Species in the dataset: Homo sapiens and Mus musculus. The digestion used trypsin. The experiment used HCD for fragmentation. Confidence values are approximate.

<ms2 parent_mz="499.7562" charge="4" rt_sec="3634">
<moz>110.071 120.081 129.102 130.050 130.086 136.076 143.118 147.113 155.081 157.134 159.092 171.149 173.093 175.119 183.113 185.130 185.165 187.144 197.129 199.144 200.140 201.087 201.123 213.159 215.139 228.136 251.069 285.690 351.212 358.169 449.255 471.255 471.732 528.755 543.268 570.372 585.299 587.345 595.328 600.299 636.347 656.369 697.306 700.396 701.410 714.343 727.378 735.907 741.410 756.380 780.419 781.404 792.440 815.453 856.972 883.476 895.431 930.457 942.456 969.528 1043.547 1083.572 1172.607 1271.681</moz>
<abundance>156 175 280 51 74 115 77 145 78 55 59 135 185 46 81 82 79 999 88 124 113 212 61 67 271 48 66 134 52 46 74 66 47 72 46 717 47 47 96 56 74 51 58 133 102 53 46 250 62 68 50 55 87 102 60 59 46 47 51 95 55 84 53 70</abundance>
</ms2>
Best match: KNDIENILNWNVMQHK (0.99)
Modified residues: none
Elemental formula: C87H138N26O26S
Mass error: -2.0 ppm
Share of listed intensity explained: 19%
Protein match: Cytoplasmic aconitate hydratase (Aco1, P28271)
Neutral mass: 1994.996 Da
Labelled peaks: 129.102 (y1-H2O), 110.071 (immonium H), 147.113 (y1), 130.086 (y1-NH3), 528.755 (y8++), 756.380 (y6), 471.255 (b4), 159.092 (immonium W), 697.306 (b6-NH3), 600.299 (b5), 714.343 (b6), 942.456 (y7), 585.299 (y9++), 471.732 (y7++), 727.378 (b12++), 358.169 (b3), 543.268 (y4)